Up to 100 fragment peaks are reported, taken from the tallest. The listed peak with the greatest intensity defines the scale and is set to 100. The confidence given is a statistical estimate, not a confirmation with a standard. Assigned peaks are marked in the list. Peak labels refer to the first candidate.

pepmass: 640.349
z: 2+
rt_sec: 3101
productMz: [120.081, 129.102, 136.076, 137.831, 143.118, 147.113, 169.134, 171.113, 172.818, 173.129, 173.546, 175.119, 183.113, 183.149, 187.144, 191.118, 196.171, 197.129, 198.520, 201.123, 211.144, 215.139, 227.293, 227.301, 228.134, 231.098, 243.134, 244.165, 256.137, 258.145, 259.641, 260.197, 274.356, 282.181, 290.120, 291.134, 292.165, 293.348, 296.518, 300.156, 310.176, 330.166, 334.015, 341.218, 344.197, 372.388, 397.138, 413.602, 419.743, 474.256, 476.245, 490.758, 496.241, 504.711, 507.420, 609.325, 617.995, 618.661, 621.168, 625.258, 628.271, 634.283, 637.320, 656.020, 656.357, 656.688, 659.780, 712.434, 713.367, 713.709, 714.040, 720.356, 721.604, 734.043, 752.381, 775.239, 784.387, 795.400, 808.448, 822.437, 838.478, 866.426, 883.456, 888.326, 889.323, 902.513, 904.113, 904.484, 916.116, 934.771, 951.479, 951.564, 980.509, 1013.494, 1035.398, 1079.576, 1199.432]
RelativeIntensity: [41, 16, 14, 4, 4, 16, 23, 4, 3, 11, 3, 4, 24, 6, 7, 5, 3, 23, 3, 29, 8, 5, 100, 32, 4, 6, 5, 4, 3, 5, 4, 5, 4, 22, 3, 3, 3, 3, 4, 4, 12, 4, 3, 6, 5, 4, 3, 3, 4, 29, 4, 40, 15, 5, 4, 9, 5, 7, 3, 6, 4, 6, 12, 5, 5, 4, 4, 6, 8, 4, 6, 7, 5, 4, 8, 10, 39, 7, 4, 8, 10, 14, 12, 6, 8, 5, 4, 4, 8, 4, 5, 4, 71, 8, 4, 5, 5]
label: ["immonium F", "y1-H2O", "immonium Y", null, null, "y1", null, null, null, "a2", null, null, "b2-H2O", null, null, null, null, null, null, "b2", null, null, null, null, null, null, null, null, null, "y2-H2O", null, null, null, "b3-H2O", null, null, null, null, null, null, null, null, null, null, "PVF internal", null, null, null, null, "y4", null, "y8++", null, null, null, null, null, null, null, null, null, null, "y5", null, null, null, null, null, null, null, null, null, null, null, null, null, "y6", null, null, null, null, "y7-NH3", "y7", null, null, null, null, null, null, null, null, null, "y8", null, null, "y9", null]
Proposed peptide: VTVPVFYPTEK
Certainty: confident, 99%
Mods: none
Formula: C62H94N12O17
Intensity explained: 41%
Cleavages seen: 7 of 10
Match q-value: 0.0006
From protein: Cell surface glycoprotein MUC18 (MCAM, P43121)
Taxon: Homo sapiens
Measured neutral mass: 1278.683 Da
Cleavage: one end was not made by the enzyme
Order taken from the database: V1-T2, P8-E10

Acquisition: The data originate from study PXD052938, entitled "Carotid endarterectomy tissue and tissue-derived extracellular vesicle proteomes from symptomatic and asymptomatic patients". Material from Homo sapiens was analysed. Proteins were cut into peptides with trypsin. Data were collected with HCD fragmentation on Orbitrap Exploris 480.